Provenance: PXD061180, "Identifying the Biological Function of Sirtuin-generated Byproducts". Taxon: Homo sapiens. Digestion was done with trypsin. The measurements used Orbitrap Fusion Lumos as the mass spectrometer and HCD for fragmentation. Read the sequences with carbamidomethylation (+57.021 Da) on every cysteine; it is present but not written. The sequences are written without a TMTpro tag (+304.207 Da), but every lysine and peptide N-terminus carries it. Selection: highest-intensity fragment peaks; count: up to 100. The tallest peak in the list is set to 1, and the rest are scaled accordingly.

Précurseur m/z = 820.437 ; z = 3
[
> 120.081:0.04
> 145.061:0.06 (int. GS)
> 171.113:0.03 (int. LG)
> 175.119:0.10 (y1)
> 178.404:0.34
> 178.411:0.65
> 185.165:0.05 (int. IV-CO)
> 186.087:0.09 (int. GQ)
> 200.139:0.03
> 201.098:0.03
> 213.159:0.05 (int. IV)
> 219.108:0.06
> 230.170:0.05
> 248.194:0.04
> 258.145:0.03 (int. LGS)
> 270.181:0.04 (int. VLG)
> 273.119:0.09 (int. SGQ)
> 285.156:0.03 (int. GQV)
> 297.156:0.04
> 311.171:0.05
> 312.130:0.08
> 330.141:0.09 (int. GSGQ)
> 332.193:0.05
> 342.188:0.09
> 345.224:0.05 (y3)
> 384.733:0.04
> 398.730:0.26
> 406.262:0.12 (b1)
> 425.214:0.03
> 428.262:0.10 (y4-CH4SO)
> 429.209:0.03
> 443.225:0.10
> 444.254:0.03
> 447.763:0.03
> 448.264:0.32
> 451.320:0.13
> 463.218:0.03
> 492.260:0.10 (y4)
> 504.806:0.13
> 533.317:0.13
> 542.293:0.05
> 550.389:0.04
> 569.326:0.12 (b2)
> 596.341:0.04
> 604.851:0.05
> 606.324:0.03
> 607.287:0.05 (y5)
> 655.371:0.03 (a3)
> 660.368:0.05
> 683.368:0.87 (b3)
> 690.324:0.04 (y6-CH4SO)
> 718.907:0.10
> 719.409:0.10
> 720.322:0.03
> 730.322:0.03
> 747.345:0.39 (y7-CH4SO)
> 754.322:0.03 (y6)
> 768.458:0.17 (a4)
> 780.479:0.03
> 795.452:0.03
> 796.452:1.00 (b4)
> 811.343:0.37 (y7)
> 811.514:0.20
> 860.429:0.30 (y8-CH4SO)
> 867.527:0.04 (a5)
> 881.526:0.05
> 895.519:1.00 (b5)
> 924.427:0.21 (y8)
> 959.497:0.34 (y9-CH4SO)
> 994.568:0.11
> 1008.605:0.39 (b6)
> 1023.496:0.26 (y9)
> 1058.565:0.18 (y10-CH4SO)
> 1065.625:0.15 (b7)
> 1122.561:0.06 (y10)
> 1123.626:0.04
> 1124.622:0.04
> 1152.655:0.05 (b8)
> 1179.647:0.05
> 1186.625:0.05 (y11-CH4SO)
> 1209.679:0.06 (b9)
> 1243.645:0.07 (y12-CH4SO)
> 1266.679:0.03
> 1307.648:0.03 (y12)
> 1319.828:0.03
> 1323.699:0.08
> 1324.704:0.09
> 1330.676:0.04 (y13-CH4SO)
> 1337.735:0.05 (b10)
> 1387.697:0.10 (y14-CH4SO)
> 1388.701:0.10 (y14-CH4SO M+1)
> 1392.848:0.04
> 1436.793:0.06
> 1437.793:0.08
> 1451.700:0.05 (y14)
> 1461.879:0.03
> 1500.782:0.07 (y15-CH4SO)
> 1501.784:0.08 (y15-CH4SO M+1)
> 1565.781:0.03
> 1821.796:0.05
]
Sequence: TYNIVLGSGQVVLGM(+15.99)DM(+15.99)GLR
P(correct): 99%
Chemical formula: C100[13C]7H180N26[15N]2O33S2 | Monoisotopic mass: 2458.2885 Da | Bonds covered: 18 of 19 | Protein match: Peptidyl-prolyl cis-trans isomerase FKBP9 (FKBP9, O95302) | Location: 415-434 | Measured neutral mass: 2458.289 Da